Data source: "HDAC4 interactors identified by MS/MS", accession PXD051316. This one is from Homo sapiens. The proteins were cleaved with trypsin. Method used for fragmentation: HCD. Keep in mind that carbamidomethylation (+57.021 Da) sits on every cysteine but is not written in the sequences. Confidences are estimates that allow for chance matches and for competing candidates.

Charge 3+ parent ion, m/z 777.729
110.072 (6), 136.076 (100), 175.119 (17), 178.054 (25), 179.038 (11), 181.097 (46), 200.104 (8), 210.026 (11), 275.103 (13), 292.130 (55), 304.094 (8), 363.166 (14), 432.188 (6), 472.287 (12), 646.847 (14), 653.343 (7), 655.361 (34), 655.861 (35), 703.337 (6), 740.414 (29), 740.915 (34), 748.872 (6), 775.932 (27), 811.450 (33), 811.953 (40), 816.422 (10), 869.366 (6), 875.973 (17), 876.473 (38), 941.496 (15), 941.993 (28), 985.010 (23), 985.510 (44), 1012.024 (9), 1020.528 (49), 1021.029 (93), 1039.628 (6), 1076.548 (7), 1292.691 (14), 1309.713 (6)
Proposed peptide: YQASMEAAGIPVSFGGHRPLSR, good, 90%
Modified residues: none
Chemical formula: C102H159N31O30S
Monoisotopic mass: 2330.1590 Da
Matched intensity: 80%
Protein: Histone deacetylase 4 (HDAC4, P56524)
Location: 608-629
Taxon: Homo sapiens
Observed mass: 2330.165 Da
Residues whose order the peaks leave open: Y1-Q2, G9-I10, P11-R18, P19-S21
What each peak is: 110.072 [H immonium] | 136.076 [Y immonium] | 175.119 [y1] | 200.104 [int(QA)] | 275.103 [b2-NH3] | 292.130 [b2] | 363.166 [b3] | 432.188 [b4-H2O] | 472.287 [y4] | 646.847 [y12-NH3 2+] | 655.361 [y12 2+] | 655.861 [y12 2+ iso1] | 740.414 [y14 2+] | 740.915 [y14 2+ iso1] | 775.932 [y15 2+] | 811.450 [y16 2+] | 811.953 [y16 2+ iso1] | 875.973 [y17 2+] | 941.496 [y18 2+] | 941.993 [y18 2+ iso1] | 985.010 [y19 2+] | 985.510 [y19 2+ iso1] | 1012.024 [y20-NH3 2+] | 1020.528 [y20 2+] | 1021.029 [y20 2+ iso1] | 1292.691 [y12-NH3] | 1309.713 [y12]